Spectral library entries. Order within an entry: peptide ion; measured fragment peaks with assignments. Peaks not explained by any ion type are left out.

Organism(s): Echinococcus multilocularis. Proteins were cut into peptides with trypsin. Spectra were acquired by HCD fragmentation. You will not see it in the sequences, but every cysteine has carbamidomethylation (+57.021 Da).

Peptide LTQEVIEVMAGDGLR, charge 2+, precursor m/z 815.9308
158.0923		14 y1-NH3,
175.1191		56 y1,
187.1443		31 a2,
197.1283		27 b2-H2O,
215.1385		22 b2,
288.2036		58 y2,
325.1866		24 b3-H2O,
343.1982		11 b3,
345.2245		75 y3,
357.1762		24 int. QEV,
359.1563		23 int. TQE,
454.2312		11 b4-H2O,
458.2262		13 int. TQEV,
472.2411		31 b4,
517.2706		22 y5,
553.2947		10 b5-H2O,
571.3143		17 b5,
719.3499		51 y7,
818.4199		53 y8,
947.4622		75 y9,
1060.5461		100 y10,
1159.6195		37 y11,
1288.6537		23 y12
Chance of being right: 0.99